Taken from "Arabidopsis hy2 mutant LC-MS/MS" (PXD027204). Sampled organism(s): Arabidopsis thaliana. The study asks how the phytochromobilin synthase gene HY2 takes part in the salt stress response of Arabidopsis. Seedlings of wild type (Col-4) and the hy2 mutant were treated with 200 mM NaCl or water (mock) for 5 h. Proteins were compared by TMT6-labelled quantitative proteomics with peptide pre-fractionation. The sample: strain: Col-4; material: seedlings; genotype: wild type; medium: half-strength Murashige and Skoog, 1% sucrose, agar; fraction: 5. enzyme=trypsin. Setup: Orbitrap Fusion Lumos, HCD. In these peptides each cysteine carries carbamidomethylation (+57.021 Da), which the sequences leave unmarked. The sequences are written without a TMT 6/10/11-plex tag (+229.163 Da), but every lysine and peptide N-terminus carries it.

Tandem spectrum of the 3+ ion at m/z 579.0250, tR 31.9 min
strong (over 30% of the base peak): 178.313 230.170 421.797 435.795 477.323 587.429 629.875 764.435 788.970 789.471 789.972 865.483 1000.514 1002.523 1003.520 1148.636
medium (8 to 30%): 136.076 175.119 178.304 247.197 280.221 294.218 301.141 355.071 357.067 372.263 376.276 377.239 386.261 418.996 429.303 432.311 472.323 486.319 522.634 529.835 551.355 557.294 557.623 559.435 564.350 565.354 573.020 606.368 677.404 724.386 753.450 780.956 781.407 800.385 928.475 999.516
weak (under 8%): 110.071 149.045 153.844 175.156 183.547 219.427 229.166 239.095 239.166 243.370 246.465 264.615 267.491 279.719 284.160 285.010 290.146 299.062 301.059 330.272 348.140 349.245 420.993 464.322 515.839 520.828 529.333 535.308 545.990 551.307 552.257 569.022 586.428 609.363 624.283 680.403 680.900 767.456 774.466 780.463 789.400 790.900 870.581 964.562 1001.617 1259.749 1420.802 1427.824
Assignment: KPSVTSAETK, 99%
Monoisotopic mass: 1734.0496 Da
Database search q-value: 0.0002
Marked peaks: y_1 +K (376.28), y_2 +T (477.32), y_2²⁺ (239.17), y_3 +E (606.37), y_4 +A (677.40), y_5 +S (764.44), y_6 +T (865.48), y_7 +V (964.56), y_9 +PS (1148.64), b_1 +K (587.43), b_1²⁺ (294.22), b_3²⁺ +PS (386.26), b_4 +V (870.58), b_4²⁺ (435.80), b_5²⁺ +T (486.32), b_6²⁺ +S (529.84), b_7²⁺ +A (565.35), b_8²⁺ +E (629.88), b_9²⁺ +T (680.40), b_6-H2O²⁺ (520.83), a_1 (559.44), p-H2O³⁺ (573.02), PSV internal (284.16), tag ion (230.17), b_9²⁺ 13C (680.90)